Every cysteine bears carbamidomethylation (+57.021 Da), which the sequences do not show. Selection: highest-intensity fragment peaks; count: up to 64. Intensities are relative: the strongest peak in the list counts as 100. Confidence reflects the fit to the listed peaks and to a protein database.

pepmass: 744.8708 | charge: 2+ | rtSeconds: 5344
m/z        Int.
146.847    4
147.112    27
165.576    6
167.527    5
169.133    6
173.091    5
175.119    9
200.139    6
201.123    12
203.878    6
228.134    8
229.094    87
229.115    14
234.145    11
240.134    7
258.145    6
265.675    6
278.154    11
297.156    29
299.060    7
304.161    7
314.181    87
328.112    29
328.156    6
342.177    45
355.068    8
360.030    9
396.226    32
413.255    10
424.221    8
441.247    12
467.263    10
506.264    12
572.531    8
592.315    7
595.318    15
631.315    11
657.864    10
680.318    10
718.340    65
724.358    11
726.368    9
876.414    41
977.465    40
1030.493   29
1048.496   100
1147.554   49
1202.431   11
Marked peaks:
147.112,y1 +K
278.154,y2 +M
506.264,y4 +DI
718.340,y6 +PD
876.414,y8 +GT
977.465,y9 +T
1048.496,y10 +A
1147.554,y11 +V
229.094,b3 +GGN
342.177,b4 +I
441.247,b5 +V
1030.493,y10-H2O
424.221,b5-NH3
595.318,b7-H2O
314.181,a4
173.091,internal-AT
200.139,internal-NI-CO
228.134,internal-NI
328.112,internal-PDD
Putative peptide: GGNIVATGTPDDIMK
Confidence: near certain
PTMs: none | Elemental formula: C62H105N17O23S | Calculated mass: 1487.7290 Da | Share of listed intensity explained: 70% | Backbone bonds with an ion: 9 of 14 | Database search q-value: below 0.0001 | From protein: UvrABC system protein A (B9G79_17500, A0A1Z3NCS7) | Residues: 948-962 | Protein's organism: Bdellovibrio bacteriovorus | Observed mass: 1487.727 Da

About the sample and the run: The sample: organism: Bdellovibrio bacteriovorus; material: cells; extract: whole cell extract; method: Q Exactive, HCD, 120 min gradient. The proteins underwent trypsin digestion. Precursor fragmentation: HCD.